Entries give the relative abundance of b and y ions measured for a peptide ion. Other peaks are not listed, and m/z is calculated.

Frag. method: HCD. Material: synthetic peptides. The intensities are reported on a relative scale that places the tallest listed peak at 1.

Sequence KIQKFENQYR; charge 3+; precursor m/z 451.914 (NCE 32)
175.119 = 0.300 y1
242.186 = 0.033 b2
338.182 = 0.356 y2
370.245 = 0.122 b3
387.729 = 0.033 b6++
428.701 = 0.022 y6++
444.751 = 0.033 b7++
466.241 = 0.411 y3
492.749 = 0.311 y7++
498.340 = 0.056 b4
556.778 = 0.111 y8++
580.284 = 0.767 y4
613.320 = 0.156 y9++
709.326 = 0.633 y5
774.451 = 0.044 b6
856.395 = 1.000 y6
984.490 = 0.444 y7
1112.548 = 0.022 y8

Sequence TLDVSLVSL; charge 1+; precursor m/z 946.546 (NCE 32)
215.139 = 0.250 b2
219.134 = 0.080 y2
318.202 = 0.040 y3
330.166 = 1.000 b3
429.234 = 0.300 b4
516.266 = 0.340 b5
629.350 = 0.280 b6
728.419 = 0.080 b7
815.451 = 0.020 b8

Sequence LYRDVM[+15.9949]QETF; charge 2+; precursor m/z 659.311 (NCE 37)
166.086 = 0.900 y1
267.134 = 0.630 y2
277.155 = 0.060 b2
324.179 = 0.050 b5++
397.697 = 0.120 b6++
433.256 = 0.160 b3
461.726 = 0.050 b7++
548.283 = 0.770 b4
647.351 = 0.710 b5
794.387 = 1.000 b6
922.445 = 0.330 b7
1051.488 = 0.280 b8
1152.535 = 0.040 b9

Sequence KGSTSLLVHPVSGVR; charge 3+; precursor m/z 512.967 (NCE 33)
175.119 = 0.150 y1
186.124 = 0.040 b2
273.156 = 0.010 b3
274.187 = 0.020 y2
307.685 = 0.340 y6++
331.209 = 0.030 y3
376.214 = 0.210 y7++
418.241 = 0.260 y4
425.748 = 0.020 y8++
461.235 = 0.020 b5
462.269 = 0.090 b9++
482.290 = 0.030 y9++
517.309 = 0.130 y5
538.832 = 0.020 y10++
560.330 = 0.010 b11++
574.320 = 0.070 b6
582.348 = 0.040 y11++
614.362 = 1.000 y6
632.356 = 0.010 b13++
632.872 = 0.020 y12++
676.388 = 0.030 y13++
687.404 = 0.110 b7
704.899 = 0.130 y14++
751.421 = 0.200 y7
786.472 = 0.190 b8
850.489 = 0.070 y8
923.531 = 0.040 b9
963.573 = 0.040 y9

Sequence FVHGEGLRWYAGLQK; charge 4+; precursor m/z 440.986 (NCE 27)
147.113 = 0.240 y1
194.631 = 0.020 y3++
247.144 = 0.040 b2
258.661 = 0.050 y5++
275.171 = 0.190 y2
285.637 = 0.030 b5++
384.203 = 0.170 b3
388.255 = 0.150 y3
440.907 = 0.120 y11+++
445.277 = 1.000 y4
448.741 = 0.120 b8++
505.600 = 0.520 y13+++
511.283 = 0.030 y8++
516.314 = 0.330 y5
538.623 = 0.680 y14+++
541.780 = 0.420 b9++
567.825 = 0.030 y9++
596.335 = 0.300 y10++
623.312 = 0.610 b10++
658.830 = 0.120 b11++
687.341 = 0.360 b12++
689.367 = 0.330 y12++

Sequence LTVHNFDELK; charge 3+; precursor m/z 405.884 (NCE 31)
147.113 = 0.590 y1
215.139 = 0.100 b2
260.197 = 0.480 y2
389.239 = 0.130 y3
451.266 = 0.030 b4
451.722 = 1.000 y7++
501.256 = 0.090 y8++
504.266 = 0.180 y4
551.780 = 0.100 y9++
651.335 = 0.240 y5
765.378 = 0.600 y6
902.437 = 0.390 y7
956.447 = 0.020 b8

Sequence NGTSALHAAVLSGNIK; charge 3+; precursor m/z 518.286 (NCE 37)
147.113 = 0.270 y1
172.072 = 0.240 b2
259.650 = 0.010 y5++
260.197 = 0.210 y2
273.119 = 0.050 b3
316.192 = 0.020 y6++
360.151 = 0.010 b4
374.240 = 0.090 y3
431.188 = 0.010 b5
431.261 = 0.270 y4
505.293 = 0.450 y10++
518.293 = 1.000 y5
561.835 = 0.070 y11++
597.354 = 0.060 y12++
631.377 = 0.700 y6
640.870 = 0.170 y13++
691.394 = 0.060 y14++
719.904 = 0.060 y15++
730.446 = 0.300 y7
801.483 = 0.470 y8
823.406 = 0.040 b9
872.520 = 0.600 y9
922.474 = 0.020 b10
1009.579 = 0.180 y10
1179.612 = 0.030 b13

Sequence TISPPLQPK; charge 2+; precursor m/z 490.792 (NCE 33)
147.113 = 0.040 y1
215.139 = 0.660 b2
244.166 = 0.250 y2
291.684 = 0.100 y5++
302.171 = 0.140 b3
340.211 = 0.540 y6++
372.224 = 0.090 y3
383.727 = 0.040 y7++
485.308 = 0.060 y4
582.361 = 0.940 y5
679.414 = 0.790 y6
766.446 = 1.000 y7

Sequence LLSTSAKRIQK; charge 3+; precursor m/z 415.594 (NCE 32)
147.113 = 0.120 y1
227.175 = 0.110 b2
275.171 = 0.030 y2
336.729 = 0.020 y5++
372.248 = 0.070 y6++
388.255 = 0.030 y3
415.764 = 0.290 y7++
466.288 = 0.300 y8++
509.804 = 1.000 y9++
544.357 = 0.160 y4
566.346 = 0.340 y10++
672.452 = 0.200 y5
743.489 = 0.200 y6
830.521 = 0.440 y7
857.520 = 0.010 b8
931.568 = 0.090 y8
1018.600 = 0.040 y9